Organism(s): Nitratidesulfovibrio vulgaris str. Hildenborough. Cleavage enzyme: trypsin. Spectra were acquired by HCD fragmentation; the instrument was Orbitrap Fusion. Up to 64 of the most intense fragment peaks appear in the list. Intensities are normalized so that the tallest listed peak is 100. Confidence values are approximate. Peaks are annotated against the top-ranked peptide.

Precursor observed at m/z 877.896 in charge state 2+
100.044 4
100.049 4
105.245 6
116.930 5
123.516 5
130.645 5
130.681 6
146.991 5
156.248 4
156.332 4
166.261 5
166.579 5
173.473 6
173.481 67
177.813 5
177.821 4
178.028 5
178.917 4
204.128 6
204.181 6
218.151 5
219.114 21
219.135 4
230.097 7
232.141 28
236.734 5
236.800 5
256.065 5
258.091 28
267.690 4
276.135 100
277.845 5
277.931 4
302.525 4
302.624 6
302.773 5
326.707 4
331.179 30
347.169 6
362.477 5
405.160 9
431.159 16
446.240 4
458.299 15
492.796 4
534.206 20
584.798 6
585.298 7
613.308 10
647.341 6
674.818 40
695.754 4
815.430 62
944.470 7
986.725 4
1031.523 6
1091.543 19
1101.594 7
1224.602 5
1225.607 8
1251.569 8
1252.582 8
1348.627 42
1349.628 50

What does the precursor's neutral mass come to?
1753.777 Da; that is (m/z − 1.00728) times 2.

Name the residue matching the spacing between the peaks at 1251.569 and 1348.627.
They sit 97.058 apart, and that matches proline (P) (residue mass 97.053).

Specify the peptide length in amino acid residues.
A total of 16 residues.

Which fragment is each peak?
218.151 (y2 +AK), 647.341 (y6), 815.430 (y8 +PA), 944.470 (y9 +E), 1091.543 (y10 +F), 1251.569 (y11 +C[Carbamidomethyl]), 1348.627 (y12 +P), 674.818 (y12++), 219.114 (b2 +FA), 276.135 (b3 +G), 405.160 (int PC[Carbamidomethyl]F), 534.206 (int PC[Carbamidomethyl]FE), 1252.582 (y11 isotope), 1349.628 (y12 isotope)

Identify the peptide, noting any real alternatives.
{"FAGMPC[Carbamidomethyl]FEPATAQEAK": 0.99}